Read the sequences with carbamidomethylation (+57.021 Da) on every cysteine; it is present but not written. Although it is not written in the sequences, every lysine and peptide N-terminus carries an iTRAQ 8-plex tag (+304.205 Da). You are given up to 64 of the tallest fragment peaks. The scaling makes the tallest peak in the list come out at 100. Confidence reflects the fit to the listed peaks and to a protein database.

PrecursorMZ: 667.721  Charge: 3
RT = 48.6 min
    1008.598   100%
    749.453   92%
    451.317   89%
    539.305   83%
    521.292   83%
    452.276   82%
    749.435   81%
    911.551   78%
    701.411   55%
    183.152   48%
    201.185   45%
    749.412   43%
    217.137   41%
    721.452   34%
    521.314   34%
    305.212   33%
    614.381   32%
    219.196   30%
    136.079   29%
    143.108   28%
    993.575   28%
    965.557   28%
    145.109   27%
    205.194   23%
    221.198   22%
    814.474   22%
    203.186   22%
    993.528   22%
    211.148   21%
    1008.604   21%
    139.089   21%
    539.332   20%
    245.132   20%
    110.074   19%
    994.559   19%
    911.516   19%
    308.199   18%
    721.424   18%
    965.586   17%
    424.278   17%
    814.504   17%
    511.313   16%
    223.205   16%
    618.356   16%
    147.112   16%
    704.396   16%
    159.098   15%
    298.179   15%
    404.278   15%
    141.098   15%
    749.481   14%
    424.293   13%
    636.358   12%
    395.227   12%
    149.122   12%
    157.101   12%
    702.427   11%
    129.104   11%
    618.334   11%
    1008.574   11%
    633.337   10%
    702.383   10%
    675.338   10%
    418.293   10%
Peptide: FSPIPFPPLSYK [99%]
Mods: only the fixed ones
Molecular formula: C85[13C]14H149N19[15N]2O22
Bond coverage: 10 of 11
Taxon: Felis catus
Measured neutral mass: 2000.141 Da
Order not shown by the fragments: P5-F6
Fragment assignments:
tag ion 305.21
int. PIP 308.20
int. SPIP 395.23
a1 424.29
y1 451.32
b1 452.28
a2 511.31
b2 539.31
y2 614.38
b3-H2O 618.36
b3 636.36
y3 701.41
a4 721.45
b4 749.45
y4 814.50
y5 911.55
b6 993.58
y6 1008.60

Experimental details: Species of origin: Felis catus. Sample conditions: time: 7 days post-infection. The protease used was trypsin. Instrument for these spectra: TripleTOF 5600.